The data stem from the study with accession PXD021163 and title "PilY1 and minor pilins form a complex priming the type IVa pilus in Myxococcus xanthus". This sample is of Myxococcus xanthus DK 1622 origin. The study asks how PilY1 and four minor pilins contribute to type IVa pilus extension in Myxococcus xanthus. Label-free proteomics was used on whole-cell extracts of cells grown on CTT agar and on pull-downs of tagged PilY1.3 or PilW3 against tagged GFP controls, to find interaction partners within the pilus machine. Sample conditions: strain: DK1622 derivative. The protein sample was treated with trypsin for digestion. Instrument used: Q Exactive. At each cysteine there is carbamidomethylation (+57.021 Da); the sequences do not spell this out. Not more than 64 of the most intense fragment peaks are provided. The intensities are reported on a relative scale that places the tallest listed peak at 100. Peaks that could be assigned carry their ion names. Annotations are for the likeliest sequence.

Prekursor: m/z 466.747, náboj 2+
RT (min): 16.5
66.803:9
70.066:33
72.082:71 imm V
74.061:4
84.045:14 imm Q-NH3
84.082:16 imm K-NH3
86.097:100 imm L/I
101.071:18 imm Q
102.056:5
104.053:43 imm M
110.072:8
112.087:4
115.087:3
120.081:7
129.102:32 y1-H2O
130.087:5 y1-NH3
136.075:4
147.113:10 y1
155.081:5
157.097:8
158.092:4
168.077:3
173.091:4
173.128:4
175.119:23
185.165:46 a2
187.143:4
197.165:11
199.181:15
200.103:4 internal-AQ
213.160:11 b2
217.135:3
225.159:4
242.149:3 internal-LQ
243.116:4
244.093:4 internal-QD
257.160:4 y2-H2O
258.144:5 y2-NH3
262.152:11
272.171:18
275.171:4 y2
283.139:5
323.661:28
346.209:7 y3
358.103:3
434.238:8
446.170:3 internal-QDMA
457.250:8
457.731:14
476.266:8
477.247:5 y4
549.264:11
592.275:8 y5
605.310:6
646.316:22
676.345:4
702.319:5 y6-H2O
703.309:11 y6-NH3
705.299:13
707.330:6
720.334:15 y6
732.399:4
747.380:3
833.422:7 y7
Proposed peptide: VLQDMAQK
How sure: 99%
Competing matches: none close
Calculated mass: 931.4797 Da; Explained intensity: 57%; Cleavages seen: 7 of 7; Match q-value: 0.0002; Source protein: Serine/threonine protein kinase (MXAN_0930, Q1DDT2); Protein positions: 402-409; Species: Myxococcus xanthus; Residues the ladder does not order: none